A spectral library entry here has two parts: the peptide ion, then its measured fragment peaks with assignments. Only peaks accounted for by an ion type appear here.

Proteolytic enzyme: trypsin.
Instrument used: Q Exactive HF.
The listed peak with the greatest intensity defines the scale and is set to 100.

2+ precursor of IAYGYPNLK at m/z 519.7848
129.10: 93 y1-18
130.09: 13 y1-17
136.08: 100 immonium Y
147.11: 17 y1
157.13: 31 a2
185.13: 17 b2
260.20: 13 y2
325.19: 18 int PNL
357.21: 6 y3-17
374.24: 8 y3
454.27: 10 y4-17
471.29: 63 y4
691.38: 12 y6
854.44: 11 y7
Probability correct: 0.99

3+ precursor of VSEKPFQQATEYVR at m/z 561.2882
120.08: 93 immonium F
136.08: 100 immonium Y
158.09: 16 y1-17
159.11: 17 a2
169.10: 20 b2-18
175.12: 61 y1
187.11: 18 b2
298.14: 15 b3-18
373.19: 23 int PFQ
437.25: 29 y3
566.29: 24 y4
667.34: 45 y5
738.37: 26 y6
866.43: 28 y7
994.50: 21 y8
1238.60: 50 y10
Probability correct: 0.99

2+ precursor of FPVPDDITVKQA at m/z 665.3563
120.08: 43 immonium F
200.10: 44 y2-18
201.09: 35 y2-17
217.13: 75 a2
218.11: 17 y2
245.13: 100 b2
312.15: 5 int VPD
328.11: 67 int PDD
344.19: 17 b3
346.21: 29 y3
427.18: 8 int VPDD
441.20: 34 int PDDI
445.27: 7 y4
457.28: 5 int TVKQ
524.23: 45 int PVPDD
542.25: 23 int PDDIT
546.32: 6 y5
637.32: 3 int PVPDDI
641.31: 18 int PDDITV
671.30: 6 b6
867.42: 5 b8-18
872.43: 5 y8-17
969.48: 7 y9-17
986.51: 17 y9
1085.57: 3 y10
Probability correct: 0.99

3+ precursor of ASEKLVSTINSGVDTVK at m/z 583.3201
129.10: 100 y1-18
130.09: 19 y1-17
131.08: 9 a2
141.07: 7 b2-18
147.11: 31 y1
159.08: 12 b2
226.12: 8 int SGV-18
244.13: 8 int SGV
246.18: 11 y2
347.23: 16 y3
373.17: 8 int GVDT
416.21: 9 b4
462.25: 21 y4
511.29: 11 b5-18
529.30: 15 b5
618.35: 22 y6
628.37: 19 b6
705.38: 27 y7
798.44: 8 b8-18
801.41: 8 b16^2
802.40: 20 y8-17
816.44: 14 b8
819.42: 33 y8
Probability correct: 0.99